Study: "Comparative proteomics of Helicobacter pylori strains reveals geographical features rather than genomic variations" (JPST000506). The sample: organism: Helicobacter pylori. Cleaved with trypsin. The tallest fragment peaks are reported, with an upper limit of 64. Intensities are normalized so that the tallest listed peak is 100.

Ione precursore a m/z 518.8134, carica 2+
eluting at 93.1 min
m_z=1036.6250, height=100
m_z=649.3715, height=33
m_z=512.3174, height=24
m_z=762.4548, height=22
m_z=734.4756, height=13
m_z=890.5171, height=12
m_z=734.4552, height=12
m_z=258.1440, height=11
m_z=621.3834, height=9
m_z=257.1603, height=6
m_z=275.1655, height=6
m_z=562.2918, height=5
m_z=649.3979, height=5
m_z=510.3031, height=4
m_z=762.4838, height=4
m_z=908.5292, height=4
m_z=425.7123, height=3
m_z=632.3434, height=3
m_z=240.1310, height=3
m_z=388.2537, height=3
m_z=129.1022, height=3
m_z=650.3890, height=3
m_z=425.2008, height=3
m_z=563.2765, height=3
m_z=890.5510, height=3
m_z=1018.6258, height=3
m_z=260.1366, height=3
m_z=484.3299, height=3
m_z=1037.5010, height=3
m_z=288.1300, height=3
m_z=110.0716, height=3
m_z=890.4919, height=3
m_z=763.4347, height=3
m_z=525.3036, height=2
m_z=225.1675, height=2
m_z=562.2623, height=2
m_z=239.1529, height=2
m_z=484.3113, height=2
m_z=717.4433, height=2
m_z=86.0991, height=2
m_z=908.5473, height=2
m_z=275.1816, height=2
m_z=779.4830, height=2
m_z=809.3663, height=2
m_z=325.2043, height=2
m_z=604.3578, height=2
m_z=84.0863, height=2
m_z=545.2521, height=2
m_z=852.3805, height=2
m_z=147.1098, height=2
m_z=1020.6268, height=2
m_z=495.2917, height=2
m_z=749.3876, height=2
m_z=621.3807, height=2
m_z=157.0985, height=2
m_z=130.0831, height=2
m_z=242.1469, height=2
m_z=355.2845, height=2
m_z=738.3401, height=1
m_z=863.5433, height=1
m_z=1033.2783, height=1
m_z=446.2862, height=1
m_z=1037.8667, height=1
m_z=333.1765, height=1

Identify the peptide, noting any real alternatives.
#1 RILEHIQK (fairly high)

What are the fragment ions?
110.0716 is immonium H | 129.1022 is y1-H2O+ | 257.1603 is y2-H2O+ | 258.1440 is y2-NH3+ | 388.2537 is y3+ | 495.2917 is b4-NH3+ | 510.3031 is precursor-NH3++ | 512.3174 is b4+ | 621.3807 is a5+ | 632.3434 is b5-NH3+ | 649.3715 is b5+ | 762.4548 is b6+ | 890.5171 is b7+ | 1036.6250 is precursor+

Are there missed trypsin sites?
The sequence shows 1: after R1.

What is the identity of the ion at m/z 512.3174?
The ion at m/z 512.3174 is b4+, corresponding to the first 4 residues (RILE), charge 1+.

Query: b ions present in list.
b4, b5, b6 and b7.

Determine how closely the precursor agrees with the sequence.
Using the theoretical m/z of 518.8167, one obtains an error of -6.4 ppm.